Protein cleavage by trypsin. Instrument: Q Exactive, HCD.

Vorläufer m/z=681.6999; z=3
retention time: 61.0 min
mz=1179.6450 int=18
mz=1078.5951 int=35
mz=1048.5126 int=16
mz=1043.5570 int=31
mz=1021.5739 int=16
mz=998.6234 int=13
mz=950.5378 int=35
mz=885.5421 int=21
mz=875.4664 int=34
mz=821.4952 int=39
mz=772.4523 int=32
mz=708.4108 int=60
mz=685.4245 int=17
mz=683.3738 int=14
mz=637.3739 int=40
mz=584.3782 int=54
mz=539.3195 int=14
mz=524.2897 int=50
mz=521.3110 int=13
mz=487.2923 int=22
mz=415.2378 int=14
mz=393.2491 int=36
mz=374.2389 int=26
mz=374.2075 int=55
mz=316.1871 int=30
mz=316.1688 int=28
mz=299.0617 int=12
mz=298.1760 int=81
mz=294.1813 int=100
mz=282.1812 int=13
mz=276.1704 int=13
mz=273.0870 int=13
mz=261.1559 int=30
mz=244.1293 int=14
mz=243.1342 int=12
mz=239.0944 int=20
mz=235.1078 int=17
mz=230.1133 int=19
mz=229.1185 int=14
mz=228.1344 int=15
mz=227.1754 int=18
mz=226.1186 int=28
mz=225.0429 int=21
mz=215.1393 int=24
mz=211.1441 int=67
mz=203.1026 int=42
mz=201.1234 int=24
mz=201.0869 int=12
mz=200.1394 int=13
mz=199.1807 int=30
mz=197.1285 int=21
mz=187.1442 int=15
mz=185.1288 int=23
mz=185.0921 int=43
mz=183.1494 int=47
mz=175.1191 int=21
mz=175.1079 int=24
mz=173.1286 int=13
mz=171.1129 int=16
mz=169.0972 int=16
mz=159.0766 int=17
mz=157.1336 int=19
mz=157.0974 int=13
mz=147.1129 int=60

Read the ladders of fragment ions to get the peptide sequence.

The neutral mass calculated from the precursor m/z 681.6999 and charge 3+ is 2042.078 Da.

y ions in order from the C-terminus, measured from water plus a proton (19.018):
y1 147.1129: +128.0951 = K
y2 294.1813: +147.0684 = F
y3 393.2491: +99.0678 = V
y4 524.2897: +131.0406 = M
y5 637.3739: +113.0842 = L/I
y6 708.4108: +71.0369 = A
y7 821.4952: +113.0844 = L/I
y8 950.5378: +129.0426 = E
y9 1021.5739: +71.0361 = A
y10 1078.5951: +57.0212 = G
y11 1179.6450: +101.0499 = T
Last y -> MH+ (whole peptide): 863.44 = a gap that this step does not resolve

b ions, from the N-terminus, starting at a proton (1.007):
b2 203.1026: +202.0953 = a gap that could be A + M, or T + T
b3 316.1871: +113.0845 = L/I

b 316.1871 plus y 1179.6450 differs from the neutral mass plus two protons by 548.26 = a gap that this step does not resolve

Sequence with mass gaps: [202.0953 Da]L[548.26 Da]TGAELALMVFK. L stands for leucine or isoleucine, which have the same mass.

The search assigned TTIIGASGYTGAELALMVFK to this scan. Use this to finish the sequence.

202.0953 = TT (calculated 202.095)
548.26 = IGASGY (calculated 548.259)
Total: 2042.076 Da calculated, 2042.078 Da from the precursor.

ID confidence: secure, 99%
Peak annotations: [(147.1129, "y1"), (294.1813, "y2"), (393.2491, "y3"), (197.1285, "y3^2"), (524.2897, "y4"), (637.3739, "y5"), (708.4108, "y6"), (821.4952, "y7"), (950.5378, "y8"), (1021.5739, "y9"), (1078.5951, "y10"), (1179.6450, "y11"), (203.1026, "b2"), (316.1871, "b3"), (276.1704, "y2-H2O"), (185.0921, "b2-H2O"), (298.1760, "b3-H2O"), (539.3195, "b6-H2O"), (683.3738, "b8-H2O"), (175.1079, "a2"), (157.1336, "int LA-CO"), (159.0766, "int AS"), (171.1129, "int IG"), (185.1288, "int LA"), (187.1442, "int TI-CO"), (199.1807, "int II-CO"), (201.0869, "int AE"), (215.1393, "int TI"), (227.1754, "int II"), (230.1133, "int TGA"), (243.1342, "int EL"), (316.1688, "int ALM"), (415.2378, "int ALMV")]